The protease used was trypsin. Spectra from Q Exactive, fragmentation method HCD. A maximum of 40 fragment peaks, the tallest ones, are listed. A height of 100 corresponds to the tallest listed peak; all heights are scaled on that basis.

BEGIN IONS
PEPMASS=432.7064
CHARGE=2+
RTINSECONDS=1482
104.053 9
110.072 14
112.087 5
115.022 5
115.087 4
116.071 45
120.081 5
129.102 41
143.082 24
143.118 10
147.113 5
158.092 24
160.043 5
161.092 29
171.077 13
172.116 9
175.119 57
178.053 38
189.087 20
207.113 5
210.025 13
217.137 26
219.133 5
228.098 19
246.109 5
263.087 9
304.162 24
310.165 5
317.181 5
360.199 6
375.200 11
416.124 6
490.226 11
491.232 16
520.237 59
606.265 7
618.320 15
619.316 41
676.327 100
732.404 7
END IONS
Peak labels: 175.119: y1 +R; 304.162: y2 +E; 520.237: y4 +SE; 676.327: y6 +GV; 189.087: b2 +ST; 246.109: b3 +G; 158.092: y1-NH3; 171.077: b2-H2O; 228.098: b3-H2O; 161.092: a2; 112.087: R-NH3 immonium
Match: STGVSEER
Confidence: 0.99
Also possible: none in contention
Modifications: none; Formula: C33H57N11O16; Calculated monoisotopic mass: 863.3985 Da; Cleavages seen: 5 of 7; Precursor neutral mass: 863.398 Da; Order not shown by the fragments: S1-T2, S5-E6